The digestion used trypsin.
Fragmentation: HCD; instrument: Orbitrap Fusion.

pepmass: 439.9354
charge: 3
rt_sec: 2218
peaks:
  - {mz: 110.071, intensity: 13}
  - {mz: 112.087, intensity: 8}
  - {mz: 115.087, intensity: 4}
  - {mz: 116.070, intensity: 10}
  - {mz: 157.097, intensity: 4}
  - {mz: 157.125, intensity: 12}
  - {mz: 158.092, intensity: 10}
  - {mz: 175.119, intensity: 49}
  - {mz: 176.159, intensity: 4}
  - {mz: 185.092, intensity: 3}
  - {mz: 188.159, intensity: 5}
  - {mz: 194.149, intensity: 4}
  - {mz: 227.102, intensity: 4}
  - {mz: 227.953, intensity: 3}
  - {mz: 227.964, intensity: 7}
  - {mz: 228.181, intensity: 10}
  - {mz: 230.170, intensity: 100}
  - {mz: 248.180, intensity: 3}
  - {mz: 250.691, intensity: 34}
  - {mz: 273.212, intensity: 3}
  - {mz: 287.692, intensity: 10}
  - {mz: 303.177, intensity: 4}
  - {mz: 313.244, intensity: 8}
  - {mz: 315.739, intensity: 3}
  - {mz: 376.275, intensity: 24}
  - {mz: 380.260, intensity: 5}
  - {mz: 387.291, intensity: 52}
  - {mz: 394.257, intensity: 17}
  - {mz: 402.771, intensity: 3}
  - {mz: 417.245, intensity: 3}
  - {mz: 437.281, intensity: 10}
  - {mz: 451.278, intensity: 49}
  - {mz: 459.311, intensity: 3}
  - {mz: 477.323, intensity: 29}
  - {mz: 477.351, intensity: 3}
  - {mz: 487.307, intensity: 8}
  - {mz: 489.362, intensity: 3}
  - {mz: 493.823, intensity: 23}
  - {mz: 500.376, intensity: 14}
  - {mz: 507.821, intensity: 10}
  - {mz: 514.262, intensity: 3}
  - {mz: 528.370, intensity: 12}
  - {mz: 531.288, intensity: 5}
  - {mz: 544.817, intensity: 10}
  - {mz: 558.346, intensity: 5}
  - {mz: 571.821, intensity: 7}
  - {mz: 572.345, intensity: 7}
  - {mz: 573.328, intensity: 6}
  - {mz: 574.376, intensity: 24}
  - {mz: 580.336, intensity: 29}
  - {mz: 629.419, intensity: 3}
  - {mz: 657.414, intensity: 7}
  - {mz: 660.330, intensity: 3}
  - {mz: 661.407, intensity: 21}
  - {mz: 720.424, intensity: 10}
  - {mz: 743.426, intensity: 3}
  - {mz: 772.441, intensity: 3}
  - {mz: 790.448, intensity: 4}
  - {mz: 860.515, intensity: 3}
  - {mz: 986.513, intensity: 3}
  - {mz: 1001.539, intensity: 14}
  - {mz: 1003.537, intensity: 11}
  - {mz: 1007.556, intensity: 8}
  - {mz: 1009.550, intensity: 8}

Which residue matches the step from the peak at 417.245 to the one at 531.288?
Observed difference: 114.043. Matching residue: asparagine (N). Residue mass: 114.043.

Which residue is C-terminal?
Arginine [R].

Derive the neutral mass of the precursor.
M = (m/z − 1.00728) × 3 = 1316.784 Da.

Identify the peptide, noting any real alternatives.
[TMT6plex]-AK[TMT6plex]ENLER - almost certain, 99%

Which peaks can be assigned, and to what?
R-17 immonium	112.087
y1-17	158.092
y1	175.119
cleaved tag	230.170
a1	273.212
b3^2	394.257
y3	417.245
b4^2	451.278
b5^2	507.821
y4-17	514.262
y4	531.288
b6^2	572.345
y5	660.330

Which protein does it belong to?
Sodium/potassium-transporting ATPase subunit alpha (Atpalpha, P13607), residues 86 to 92 (not unique: other genes encoding it, 4).